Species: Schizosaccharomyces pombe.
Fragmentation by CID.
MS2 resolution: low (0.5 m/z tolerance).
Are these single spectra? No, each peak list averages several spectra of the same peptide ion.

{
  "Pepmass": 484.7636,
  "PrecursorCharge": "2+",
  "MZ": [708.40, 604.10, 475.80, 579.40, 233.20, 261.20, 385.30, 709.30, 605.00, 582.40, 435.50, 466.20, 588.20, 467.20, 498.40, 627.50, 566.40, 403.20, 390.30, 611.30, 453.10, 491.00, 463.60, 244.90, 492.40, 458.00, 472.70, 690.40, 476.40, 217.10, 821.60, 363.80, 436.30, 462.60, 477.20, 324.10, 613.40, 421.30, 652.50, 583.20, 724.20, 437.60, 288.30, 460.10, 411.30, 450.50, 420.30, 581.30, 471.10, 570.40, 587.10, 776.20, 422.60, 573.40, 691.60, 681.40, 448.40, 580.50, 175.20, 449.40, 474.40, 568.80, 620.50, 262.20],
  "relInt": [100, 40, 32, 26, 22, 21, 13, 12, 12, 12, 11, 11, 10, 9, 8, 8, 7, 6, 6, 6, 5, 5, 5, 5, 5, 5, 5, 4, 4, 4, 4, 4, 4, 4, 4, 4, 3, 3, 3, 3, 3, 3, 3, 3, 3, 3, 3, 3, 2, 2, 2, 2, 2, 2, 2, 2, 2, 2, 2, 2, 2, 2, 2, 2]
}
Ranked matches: {"FLESGFLR": "99%"}
Mods: none
Chemical formula: C46H69N11O12
Monoisotopic mass: 967.5127 Da
Bonds covered: 7 of 7
Order not fixed by the main ion series: none
Labelled peaks: y1 = 175.20, a2 = 233.20, b2 = 261.20, y2 = 288.30, b3 = 390.30, y3 = 435.50, precursor-18^2+ = 475.80, y4 = 492.40, y5 = 579.40, y5 isotope = 580.50, b6 = 681.40, y6-18 = 690.40, y6-18 isotope = 691.60, y6 = 708.40, y6 isotope = 709.30, y7 = 821.60